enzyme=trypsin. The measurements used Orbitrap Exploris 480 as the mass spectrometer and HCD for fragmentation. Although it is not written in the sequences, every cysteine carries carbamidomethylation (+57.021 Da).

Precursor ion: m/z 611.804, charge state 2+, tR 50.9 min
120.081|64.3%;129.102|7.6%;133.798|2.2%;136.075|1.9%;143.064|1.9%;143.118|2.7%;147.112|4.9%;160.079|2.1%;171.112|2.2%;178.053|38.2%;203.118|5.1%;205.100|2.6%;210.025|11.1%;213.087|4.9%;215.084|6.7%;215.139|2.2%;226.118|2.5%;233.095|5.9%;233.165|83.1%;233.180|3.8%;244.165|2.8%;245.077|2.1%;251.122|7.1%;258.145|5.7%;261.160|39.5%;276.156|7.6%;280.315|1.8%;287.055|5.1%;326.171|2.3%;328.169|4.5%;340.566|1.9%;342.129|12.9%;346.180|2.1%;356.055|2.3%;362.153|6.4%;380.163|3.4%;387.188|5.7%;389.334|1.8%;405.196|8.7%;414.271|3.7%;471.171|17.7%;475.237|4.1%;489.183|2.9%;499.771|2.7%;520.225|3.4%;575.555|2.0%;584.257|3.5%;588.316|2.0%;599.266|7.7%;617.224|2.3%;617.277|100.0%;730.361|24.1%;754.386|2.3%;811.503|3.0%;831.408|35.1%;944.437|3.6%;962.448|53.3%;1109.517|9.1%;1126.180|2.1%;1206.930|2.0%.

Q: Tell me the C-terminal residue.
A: K = lysine.

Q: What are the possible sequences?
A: LFMTLPDEEK
Probability correct: 99%

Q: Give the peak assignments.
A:
* 617.28 = y5
* 233.17 = a2
* 120.08 = Imm-F
* 962.45 = y8
* 261.16 = b2
* 831.41 = y7
* 730.36 = y6
* 471.17 = PDEE internal
* 342.13 = PDE internal
* 1109.52 = y9
* 405.20 = y3
* 599.27 = y5-18
* 276.16 = y2
* 129.10 = y1-18
* 215.08 = MT-18 internal
* 362.15 = FMT-18 internal
* 233.10 = MT internal
* 258.15 = y2-18
* 387.19 = y3-18
* 147.11 = y1
* 213.09 = PD internal
* 328.17 = MTL-18 internal
* 475.24 = b4-18
* 944.44 = y8-18
* 380.16 = FMT internal
* 520.23 = y4
* 205.10 = MT-28 internal
* 326.17 = LPD internal
* 215.14 = TL internal
* 245.08 = DE internal
* 346.18 = MTL internal
* 588.32 = b5-18

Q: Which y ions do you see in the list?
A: y1, y2, y3, y4, y5, y6, y7, y8 and y9.

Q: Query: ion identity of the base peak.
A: At m/z 617.277: y5, corresponding to the last 5 residues (PDEEK), charge 1+.